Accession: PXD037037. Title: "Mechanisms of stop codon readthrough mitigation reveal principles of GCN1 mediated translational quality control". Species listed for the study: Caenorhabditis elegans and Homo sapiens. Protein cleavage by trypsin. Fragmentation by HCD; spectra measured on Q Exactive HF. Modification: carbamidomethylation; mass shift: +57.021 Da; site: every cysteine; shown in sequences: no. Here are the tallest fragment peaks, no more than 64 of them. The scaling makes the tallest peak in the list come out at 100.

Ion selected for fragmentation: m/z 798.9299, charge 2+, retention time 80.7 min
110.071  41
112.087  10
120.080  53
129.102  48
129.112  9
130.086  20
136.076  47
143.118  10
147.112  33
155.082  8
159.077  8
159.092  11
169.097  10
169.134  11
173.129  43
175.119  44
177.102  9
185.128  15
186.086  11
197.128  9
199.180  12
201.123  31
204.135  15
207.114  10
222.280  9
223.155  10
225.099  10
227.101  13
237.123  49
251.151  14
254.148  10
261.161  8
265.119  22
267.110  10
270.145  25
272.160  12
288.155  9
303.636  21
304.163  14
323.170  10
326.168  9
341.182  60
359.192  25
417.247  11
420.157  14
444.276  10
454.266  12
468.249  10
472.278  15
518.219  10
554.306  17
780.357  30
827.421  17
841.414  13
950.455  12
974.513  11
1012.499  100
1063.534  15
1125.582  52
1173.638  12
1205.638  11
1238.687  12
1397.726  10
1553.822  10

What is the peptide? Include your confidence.
SLSALIGQCIHIER
Certainty: near certain, 99%

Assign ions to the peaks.
y8 at 1012.499, b4-18 at 341.182, y9 at 1125.582, y1 at 175.119, a2 at 173.129, imm(H) at 110.071, b2 at 201.123, b4 at 359.192, b3-18 at 270.145, y4 at 554.306, y6 at 827.421, b5 at 472.278, internal-AL at 185.128, internal-IH at 251.151, y2 at 304.163, b5-18 at 454.266, internal-LSA at 272.160, y10 at 1238.687, internal-GQ at 186.086, y3 at 417.247, internal-IH-28 at 223.155, imm(R-17) at 112.087, internal-LSA-18 at 254.148, b3 at 288.155, internal-SA at 159.077

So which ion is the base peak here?
The identity of the m/z 1012.499 peak is y8: the last 8 residues (GQCIHIER), charge 1+.